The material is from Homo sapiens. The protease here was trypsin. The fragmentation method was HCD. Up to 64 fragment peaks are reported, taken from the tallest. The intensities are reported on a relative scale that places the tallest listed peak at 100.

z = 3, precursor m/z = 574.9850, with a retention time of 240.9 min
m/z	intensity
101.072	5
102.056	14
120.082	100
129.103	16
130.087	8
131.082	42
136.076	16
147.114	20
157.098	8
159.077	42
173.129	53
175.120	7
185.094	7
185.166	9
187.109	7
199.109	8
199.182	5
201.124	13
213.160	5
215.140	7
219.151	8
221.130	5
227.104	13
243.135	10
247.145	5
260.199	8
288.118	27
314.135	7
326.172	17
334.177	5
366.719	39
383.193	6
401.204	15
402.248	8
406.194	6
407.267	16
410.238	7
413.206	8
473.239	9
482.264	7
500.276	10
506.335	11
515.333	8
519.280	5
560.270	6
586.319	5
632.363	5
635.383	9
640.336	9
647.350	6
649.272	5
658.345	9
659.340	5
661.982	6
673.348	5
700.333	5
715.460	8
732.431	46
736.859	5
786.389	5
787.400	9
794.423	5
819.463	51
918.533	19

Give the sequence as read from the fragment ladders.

The precursor ion at m/z 574.9850 carries charge 3+, so its neutral mass is 1721.933 Da.

y series, read from the C-terminus, starting from water plus a proton (19.018):
y1 147.114: +128.096 = K
y2 260.199: +113.085 = L/I
y3 407.267: +147.068 = F
y4 506.335: +99.068 = V
y5 635.383: +129.048 = E
y6 732.431: +97.048 = P
y7 819.463: +87.032 = S
y8 918.533: +99.070 = V
MH+ minus the last y ion: 804.41 = a gap, not read here

From the N-terminus, the b series, with one proton (1.007) as its origin:
b2 159.077: +158.070 = a gap consistent with A + S, or G + T
b3 288.118: +129.041 = E
b4 401.204: +113.086 = L/I
b5 500.276: +99.072 = V
b7 658.345: +158.069 = a gap consistent with A + S, or G + T

Across the two ladders, b 658.345 to the complement of y 918.533: 147.07 = F

Reading, N- to C-terminus: {158.070}ELV{158.069}FVSPEVFLK (unresolved stretches are given as masses). Leu and Ile weigh the same, so both are written L.

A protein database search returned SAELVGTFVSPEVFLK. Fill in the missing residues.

158.070 Da is SA, whose residues add up to 158.069.
158.069 Da is GT, whose residues add up to 158.069.
Total: 1721.924 Da calculated, 1721.933 Da from the precursor.

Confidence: 99%
Assignments:
120.082: immonium F
819.463: y(7)
732.431: y(6)
131.082: a(2)
159.077: b(2)
366.719: y(6)²⁺
288.118: b(3)
147.114: y(1)
918.533: y(8)
326.172: internal PEV
129.103: y(1)-H2O
407.267: y(3)
401.204: b(4)
102.056: immonium E
227.104: internal PE
506.335: y(4)
500.276: b(5)
243.135: internal EL
635.383: y(5)
658.345: b(7)
640.336: b(7)-H2O
787.400: b(8)-H2O
185.166: internal LV-CO
473.239: internal PEVF
219.151: internal FV-CO
260.199: y(2)
157.098: internal VG
130.087: y(1)-NH3
199.109: internal PE-CO
413.206: internal VSPE
314.135: internal SPE
215.140: internal EL-CO
185.094: internal SP
410.238: y(7)²⁺
187.109: internal VS
482.264: b(5)-H2O
383.193: b(4)-H2O
213.160: internal LV
334.177: internal FVS
247.145: internal FV